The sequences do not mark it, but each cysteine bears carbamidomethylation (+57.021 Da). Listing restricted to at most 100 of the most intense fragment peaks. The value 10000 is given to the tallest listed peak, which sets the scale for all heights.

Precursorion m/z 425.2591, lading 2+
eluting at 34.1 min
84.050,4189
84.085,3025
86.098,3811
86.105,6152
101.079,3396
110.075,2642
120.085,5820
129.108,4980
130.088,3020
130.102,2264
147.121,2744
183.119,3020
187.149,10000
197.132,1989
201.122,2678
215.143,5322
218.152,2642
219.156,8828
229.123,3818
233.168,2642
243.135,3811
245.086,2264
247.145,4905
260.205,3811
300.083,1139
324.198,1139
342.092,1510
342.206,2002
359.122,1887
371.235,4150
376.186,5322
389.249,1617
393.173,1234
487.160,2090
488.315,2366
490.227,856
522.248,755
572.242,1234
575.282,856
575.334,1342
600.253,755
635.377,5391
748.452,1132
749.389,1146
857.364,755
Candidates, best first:
1. TLFVEIK 99%
Modifications: none; Bonds covered: 6 of 6; Order not fixed by the main ion series: none
Ions assigned: 187.149 a2, 120.085 imm F, 635.377 y5, 215.143 b2, 371.235 y3-H2O, 86.098 imm L/I, 260.205 y2, 130.088 y1-NH3, 147.121 y1, 488.315 y4, 342.206 int VEI, 197.132 b2-H2O, 389.249 y3, 324.198 int VEI-H2O, 748.452 y6

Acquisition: Sample conditions: organism: Helicobacter pylori. Peptides were generated by digestion with trypsin.